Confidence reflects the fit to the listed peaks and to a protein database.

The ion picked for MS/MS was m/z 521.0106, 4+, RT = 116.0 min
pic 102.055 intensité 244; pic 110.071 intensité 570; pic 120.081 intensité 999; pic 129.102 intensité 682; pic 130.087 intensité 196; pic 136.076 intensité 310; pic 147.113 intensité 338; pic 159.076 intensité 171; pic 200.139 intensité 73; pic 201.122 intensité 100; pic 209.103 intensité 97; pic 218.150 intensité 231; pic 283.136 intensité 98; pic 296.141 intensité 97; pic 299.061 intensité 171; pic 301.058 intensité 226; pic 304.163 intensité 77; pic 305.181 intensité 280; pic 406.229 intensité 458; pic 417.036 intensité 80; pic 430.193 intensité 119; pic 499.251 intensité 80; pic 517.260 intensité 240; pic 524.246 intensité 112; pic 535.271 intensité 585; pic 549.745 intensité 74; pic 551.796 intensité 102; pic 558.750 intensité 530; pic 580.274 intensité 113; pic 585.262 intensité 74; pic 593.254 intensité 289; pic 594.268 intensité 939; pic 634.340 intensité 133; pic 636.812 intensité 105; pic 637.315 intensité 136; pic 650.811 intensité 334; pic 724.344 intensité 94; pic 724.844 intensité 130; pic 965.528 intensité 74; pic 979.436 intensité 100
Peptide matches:
#1 DAKDYADSIHAIFVETSAK - 0.99
Molecular formula: C92H141N23O32
Mass error: +1.0 ppm
Share of listed intensity explained: 87%
Backbone bonds with an ion: 12 of 18
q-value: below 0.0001
From protein: Ras-related protein Rab-22A (Rab22a, P35285)
Residues: 132-150
Interpreted peaks: y1 (147.113), y2 (218.150), y3 (305.181), y4 (406.229), y5 (535.271), y6 (634.340), y9 (965.528), y10^2 (551.796), b4 (430.193), b5 (593.254), b9 (979.436), b10^2 (558.750), b11^2 (594.268), b12^2 (650.811), b13^2 (724.344), y1-18 (129.102), y1-17 (130.087), y2-18 (200.139), y2-17 (201.122), y5-18 (517.260), b10-18^2 (549.745), b11-18^2 (585.262), a2 (159.076), internal HA (209.103), imm(E) (102.055), imm(H) (110.071), imm(F) (120.081), imm(Y) (136.076), b13^2 iso1 (724.844)

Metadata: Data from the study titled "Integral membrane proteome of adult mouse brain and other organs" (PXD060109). Sample organism: Mus musculus. The sample: genotype: wild type; material: lung; extract: integral membrane fraction (carbonate-extracted); time: adult. The peptides result from digestion with trypsin.